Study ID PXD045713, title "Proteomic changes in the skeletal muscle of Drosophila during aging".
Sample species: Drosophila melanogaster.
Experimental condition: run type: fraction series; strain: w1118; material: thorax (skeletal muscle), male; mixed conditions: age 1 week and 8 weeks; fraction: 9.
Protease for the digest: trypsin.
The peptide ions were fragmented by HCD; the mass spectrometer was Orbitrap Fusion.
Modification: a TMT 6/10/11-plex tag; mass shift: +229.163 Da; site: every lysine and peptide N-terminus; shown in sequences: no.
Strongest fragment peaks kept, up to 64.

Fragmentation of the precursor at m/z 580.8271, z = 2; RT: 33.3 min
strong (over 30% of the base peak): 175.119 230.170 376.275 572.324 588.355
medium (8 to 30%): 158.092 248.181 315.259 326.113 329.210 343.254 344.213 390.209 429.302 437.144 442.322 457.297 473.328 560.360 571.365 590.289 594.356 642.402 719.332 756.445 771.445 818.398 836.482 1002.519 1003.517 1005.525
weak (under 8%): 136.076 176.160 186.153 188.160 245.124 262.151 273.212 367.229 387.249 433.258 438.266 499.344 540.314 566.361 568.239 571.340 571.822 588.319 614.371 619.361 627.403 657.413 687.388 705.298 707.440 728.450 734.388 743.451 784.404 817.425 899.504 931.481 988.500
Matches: {"LVEAEQSR": "99%"}
Monoisotopic mass: 1159.6400 Da; Precursor mass error: -0.3 ppm; Share of listed intensity explained: 41%; Backbone bonds with an ion: 7 of 7; Protein match: KIF-binding protein (CG14043, Q9VMX1); Taxon: Drosophila melanogaster; Order not fixed by the main ion series: none
Peak labels:
mz,ion
158.092,y(1)-NH3
175.119,y(1)
230.170,intact tag
245.124,y(2)-NH3
262.151,y(2)
315.259,a(1)
343.254,b(1)
390.209,y(3)
442.322,b(2)
571.365,b(3)
571.822,prec-H2O(2+)
590.289,y(5)
642.402,b(4)
719.332,y(6)
743.451,a(5)
771.445,b(5)
818.398,y(7)
899.504,b(6)